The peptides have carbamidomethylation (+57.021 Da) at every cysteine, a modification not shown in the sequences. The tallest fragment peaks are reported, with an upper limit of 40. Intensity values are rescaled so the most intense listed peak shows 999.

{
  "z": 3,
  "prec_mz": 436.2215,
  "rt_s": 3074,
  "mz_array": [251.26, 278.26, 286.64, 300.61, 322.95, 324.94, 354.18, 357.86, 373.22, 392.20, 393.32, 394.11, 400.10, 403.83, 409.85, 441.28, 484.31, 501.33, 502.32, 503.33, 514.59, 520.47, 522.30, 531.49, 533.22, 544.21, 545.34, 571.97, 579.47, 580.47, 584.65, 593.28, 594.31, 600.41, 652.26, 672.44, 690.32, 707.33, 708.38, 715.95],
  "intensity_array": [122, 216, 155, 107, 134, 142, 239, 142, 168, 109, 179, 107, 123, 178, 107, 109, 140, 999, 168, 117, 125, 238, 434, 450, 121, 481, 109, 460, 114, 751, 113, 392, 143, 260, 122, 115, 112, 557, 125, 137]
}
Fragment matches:
m/z 522.30: y4
m/z 593.28: y5
m/z 707.33: y6
m/z 354.18: y6++
m/z 403.83: y7++
m/z 533.22: y9++
m/z 373.22: b3
m/z 501.33: b4
m/z 251.26: b4++
m/z 600.41: b5
m/z 357.86: b6++
m/z 393.32: b7++
m/z 580.47: b10++
m/z 690.32: y6-NH3
m/z 484.31: b4-NH3
m/z 502.32: b4 iso1
m/z 594.31: y5 iso1
m/z 708.38: y6 iso1
Proposed peptide: KLMQVNAKMDE 0.99
Calculated mass: 1305.6421 Da
Bonds covered: 7 of 10
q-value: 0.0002
Source protein: Switch-activating protein 1 (sap1, P40847)
Species: Schizosaccharomyces pombe
Neutral mass: 1305.643 Da

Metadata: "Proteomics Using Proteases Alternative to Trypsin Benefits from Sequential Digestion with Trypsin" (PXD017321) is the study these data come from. The sample originates from Schizosaccharomyces pombe OY26. Conditions of this sample: strain: oy26; material: whole cell lysate; extract: in-gel digest with GluC. Digest: Glu-C. Instrument used: LTQ Orbitrap Elite. Fragmentation used: CID. Fragment tolerance: 0.5 m/z.